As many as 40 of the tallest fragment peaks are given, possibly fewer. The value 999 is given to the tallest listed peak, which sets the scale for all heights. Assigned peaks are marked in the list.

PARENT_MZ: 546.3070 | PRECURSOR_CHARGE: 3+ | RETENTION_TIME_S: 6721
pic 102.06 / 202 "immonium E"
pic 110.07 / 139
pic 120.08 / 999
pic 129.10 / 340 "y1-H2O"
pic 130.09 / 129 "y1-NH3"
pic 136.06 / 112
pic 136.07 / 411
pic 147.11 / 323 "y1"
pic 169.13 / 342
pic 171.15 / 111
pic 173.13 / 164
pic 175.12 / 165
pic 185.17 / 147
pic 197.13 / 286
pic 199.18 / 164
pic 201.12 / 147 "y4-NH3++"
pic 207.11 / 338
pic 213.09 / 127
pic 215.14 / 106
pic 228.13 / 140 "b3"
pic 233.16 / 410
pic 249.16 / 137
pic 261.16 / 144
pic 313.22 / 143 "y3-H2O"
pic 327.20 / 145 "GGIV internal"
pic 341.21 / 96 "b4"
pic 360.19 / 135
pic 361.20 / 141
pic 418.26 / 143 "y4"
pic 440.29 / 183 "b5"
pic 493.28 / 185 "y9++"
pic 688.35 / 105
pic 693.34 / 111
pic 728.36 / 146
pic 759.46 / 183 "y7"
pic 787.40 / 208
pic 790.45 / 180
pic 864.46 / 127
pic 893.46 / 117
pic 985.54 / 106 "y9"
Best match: LGGIVPDPEEIVSALK - very likely
Mods: none | Elemental formula: C74H125N17O24 | Measured neutral mass: 1635.899 Da | Stretches of unproven order: L1-G3, P6-D7, P8-E9, E10-V12, S13-L15

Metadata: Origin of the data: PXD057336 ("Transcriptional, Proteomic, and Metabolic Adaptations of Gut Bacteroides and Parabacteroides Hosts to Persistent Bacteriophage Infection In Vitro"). The digestion used trypsin. Setup: Orbitrap Exploris 480, HCD.